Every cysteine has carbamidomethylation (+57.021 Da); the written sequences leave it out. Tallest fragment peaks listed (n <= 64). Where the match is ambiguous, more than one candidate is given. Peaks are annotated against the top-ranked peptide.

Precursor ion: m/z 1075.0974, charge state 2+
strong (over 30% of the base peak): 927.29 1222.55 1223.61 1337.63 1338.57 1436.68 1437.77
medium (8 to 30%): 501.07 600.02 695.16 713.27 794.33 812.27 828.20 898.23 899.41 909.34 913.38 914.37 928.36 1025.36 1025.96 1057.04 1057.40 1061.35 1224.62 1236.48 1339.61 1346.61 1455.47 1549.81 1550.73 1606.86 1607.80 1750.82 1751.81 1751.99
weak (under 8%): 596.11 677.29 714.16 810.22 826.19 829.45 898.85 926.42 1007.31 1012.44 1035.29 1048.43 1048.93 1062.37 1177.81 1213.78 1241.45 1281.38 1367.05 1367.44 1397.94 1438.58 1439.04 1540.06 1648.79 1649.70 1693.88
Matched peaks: {"501.07": "y3", "913.38": "y7", "1012.44": "y8", "1222.55": "y10", "1337.63": "y11", "1436.68": "y12", "1549.81": "y13", "1606.86": "y14", "1693.88": "y15", "1750.82": "y16", "926.42": "y17 2+", "1025.36": "y19 2+", "812.27": "b9", "927.29": "b10", "1236.48": "b13", "1648.79": "b17", "695.16": "b8-H2O", "794.33": "b9-H2O", "909.34": "b10-H2O", "600.02": "y4 or b7", "713.27": "b8 or y5", "914.37": "y7 isotope", "928.36": "b10 isotope", "1223.61": "y10 isotope", "1338.57": "y11 isotope", "1437.77": "y12 isotope", "1550.73": "y13 isotope", "1607.80": "y14 isotope", "1649.70": "b17 isotope", "1751.81": "y16 isotope"}
Best candidate: VPTTGSGLVDPLVSLLVYYR, 0.99
Modifications: none
Elemental formula: C100H161N23O29
Share of listed intensity explained: 70%
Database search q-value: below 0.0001
Source protein: Aminotransferase (B5P46_30750, A0A4Q1TFK9)
Stretches of unproven order: P2-T3, P11-L12, S14-V17, Y18-R20

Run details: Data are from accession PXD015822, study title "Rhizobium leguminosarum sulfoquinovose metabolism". This sample is of Rhizobium cf. leguminosarum origin. Conditions of this sample: material: whole cell lysate; treatment: sulfoquinovose. Peptides were generated by digestion with trypsin. Measured on LTQ Orbitrap Elite (CID). Low-resolution MS/MS; allow 0.5 m/z on fragment masses.